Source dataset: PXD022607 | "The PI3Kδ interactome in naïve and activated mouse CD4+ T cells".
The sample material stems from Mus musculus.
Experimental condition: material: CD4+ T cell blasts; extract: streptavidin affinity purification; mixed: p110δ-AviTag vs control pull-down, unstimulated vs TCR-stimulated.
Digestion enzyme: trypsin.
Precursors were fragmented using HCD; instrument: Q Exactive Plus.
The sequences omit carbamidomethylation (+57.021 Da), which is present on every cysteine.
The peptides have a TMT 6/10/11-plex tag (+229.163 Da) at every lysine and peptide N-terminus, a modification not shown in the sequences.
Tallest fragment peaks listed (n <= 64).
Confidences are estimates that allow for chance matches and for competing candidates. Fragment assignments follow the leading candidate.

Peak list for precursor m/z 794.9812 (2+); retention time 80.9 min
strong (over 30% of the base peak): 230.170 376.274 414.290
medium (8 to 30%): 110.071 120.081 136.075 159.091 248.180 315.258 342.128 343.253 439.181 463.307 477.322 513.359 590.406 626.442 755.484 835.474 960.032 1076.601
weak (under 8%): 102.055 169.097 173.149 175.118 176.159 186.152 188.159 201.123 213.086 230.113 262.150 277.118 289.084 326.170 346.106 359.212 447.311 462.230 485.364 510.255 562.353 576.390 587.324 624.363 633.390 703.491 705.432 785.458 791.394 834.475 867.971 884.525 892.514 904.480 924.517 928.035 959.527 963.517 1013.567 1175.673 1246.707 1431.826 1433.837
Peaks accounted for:
102.055  Imm-E
230.170  whole tag
315.258  a1
343.253  b1
376.274  y1
414.290  b2
463.307  y2
485.364  a3
513.359  b3
576.390  y3
626.442  b4
705.432  y4
755.484  b5
834.475  y5
884.525  b6
963.517  y6
1013.567  b7
1076.601  y7
1175.673  y8
1246.707  y9
Best hit: IAVLEEELSK - 99%
Theoretical neutral mass: 1587.9489 Da; Precursor error: -0.7 ppm; Explained intensity: 52%; Cleavages seen: 9 of 9; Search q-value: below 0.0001; Source protein: Kinesin-like protein KIF11 (Kif11, Q6P9P6); Location: 425-434; Organism: Mus musculus; Neutral mass: 1587.948 Da